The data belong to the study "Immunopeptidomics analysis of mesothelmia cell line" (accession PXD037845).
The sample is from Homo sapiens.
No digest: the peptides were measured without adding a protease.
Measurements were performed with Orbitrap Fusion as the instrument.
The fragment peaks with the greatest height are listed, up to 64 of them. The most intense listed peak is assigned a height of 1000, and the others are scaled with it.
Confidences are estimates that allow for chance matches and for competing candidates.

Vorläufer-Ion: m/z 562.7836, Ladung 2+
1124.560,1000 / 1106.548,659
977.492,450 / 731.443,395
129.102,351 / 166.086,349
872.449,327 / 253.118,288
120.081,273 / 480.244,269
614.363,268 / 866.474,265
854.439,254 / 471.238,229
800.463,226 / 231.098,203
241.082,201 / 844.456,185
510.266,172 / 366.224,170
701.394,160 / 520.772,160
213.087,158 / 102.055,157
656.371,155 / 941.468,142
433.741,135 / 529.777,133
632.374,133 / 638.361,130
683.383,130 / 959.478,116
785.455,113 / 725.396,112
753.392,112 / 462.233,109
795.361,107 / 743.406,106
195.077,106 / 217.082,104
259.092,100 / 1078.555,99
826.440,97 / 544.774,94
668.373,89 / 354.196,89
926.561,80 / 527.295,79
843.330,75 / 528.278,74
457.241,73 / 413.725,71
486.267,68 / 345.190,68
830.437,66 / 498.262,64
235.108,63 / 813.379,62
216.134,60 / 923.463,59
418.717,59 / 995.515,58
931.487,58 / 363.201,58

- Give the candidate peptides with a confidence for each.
  EELRKSESF
Est. probability: 99%
Other candidates: none found

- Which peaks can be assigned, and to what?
  166.086 = y1 +F, 253.118 = y2 +S, 753.392 = y6, 866.474 = y7 +L, 433.741 = y7²⁺, 995.515 = y8 +E, 498.262 = y8²⁺, 259.092 = b2 +EE, 528.278 = b4 +LR, 656.371 = b5 +K, 743.406 = b6 +S, 872.449 = b7 +E, 959.478 = b8 +S, 480.244 = b8²⁺, 235.108 = y2-H2O, 241.082 = b2-H2O, 510.266 = b4-H2O, 638.361 = b5-H2O, 725.396 = b6-H2O, 363.201 = b6-H2O²⁺, 854.439 = b7-H2O, 941.468 = b8-H2O, 471.238 = b8-H2O²⁺, 102.055 = a1, 231.098 = a2, 844.456 = a7, 931.487 = a8, 1124.560 = p, 216.134 = internal KS, 217.082 = internal SE, 120.081 = imm. F

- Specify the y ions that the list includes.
  y1, y2, y6, y7 and y8.